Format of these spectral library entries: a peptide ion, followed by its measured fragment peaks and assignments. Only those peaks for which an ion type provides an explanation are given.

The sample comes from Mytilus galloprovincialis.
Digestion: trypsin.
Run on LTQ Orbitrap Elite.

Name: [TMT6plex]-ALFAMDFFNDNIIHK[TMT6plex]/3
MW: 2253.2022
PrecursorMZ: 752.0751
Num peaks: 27
110.071 15 imm. H
120.081 55 imm. F
230.077 3 ND internal
230.170 31 cleaved tag
247.075 3 MD internal
262.119 2 FN internal
273.212 4 a1
301.207 10 b1
376.275 33 y1
386.298 3 a2
414.291 12 b2
513.335 44 y2
533.366 2 a3
561.359 24 b3
626.418 21 y3
632.396 38 b4
735.440 2 a5
739.502 2 y4
763.437 15 b5
878.464 100 b6
968.572 3 y6
997.536 7 a7
1025.532 31 b7
1082.618 2 y7
1172.599 5 b8
1401.662 4 b10
1515.710 2 b11
Match probability: 0.99

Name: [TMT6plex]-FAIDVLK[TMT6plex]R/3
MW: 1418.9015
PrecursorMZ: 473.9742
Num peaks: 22
120.081 12 imm. F
158.092 3 y1-NH3
175.118 36 y1
230.170 62 cleaved tag
349.243 9 a1
372.768 5 y4++
377.239 16 b1
420.281 6 a2
448.275 31 b2
515.349 17 y2-NH3
533.362 4 a3
561.357 11 b3
628.434 21 y3-NH3
676.385 100 b4
744.531 3 y4
775.454 23 b5
842.526 8 y5-NH3
859.555 10 y5
860.546 6 a6
888.534 5 b6
972.641 3 y6
1043.672 12 y7
Match probability: 0.99

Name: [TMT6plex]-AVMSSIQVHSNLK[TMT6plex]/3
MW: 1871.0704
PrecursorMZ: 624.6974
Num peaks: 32
101.071 10 imm. Q
104.053 5 imm. M
110.071 81 imm. H
209.140 4 VH-CO internal
225.099 5 HS internal
230.170 55 cleaved tag
237.136 4 VH internal
273.214 5 a1
301.207 12 b1
372.282 5 a2
376.276 34 y1
400.277 17 b2
489.360 19 y2
531.316 16 b3
590.355 4 a4
600.340 6 b4-H2O
603.403 21 y3
618.350 22 b4
672.425 4 y4-H2O
677.387 16 a5
687.371 33 b5-H2O
690.435 75 y4
705.381 100 b5
790.469 11 a6
800.451 5 b6-H2O
809.483 4 y5-H2O
818.465 50 b6
827.494 36 y5
918.530 11 a7
926.563 9 y6
946.523 62 b7
1045.594 23 b8
Match probability: 0.99

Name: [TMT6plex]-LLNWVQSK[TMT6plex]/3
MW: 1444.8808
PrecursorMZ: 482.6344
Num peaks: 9
159.091 74 imm. W
343.254 27 b1
456.338 28 b2
463.307 34 y2
570.380 100 b3
573.359 31 y3-H2O
591.365 40 y3
728.464 32 a4
756.460 41 b4
Match probability: 0.99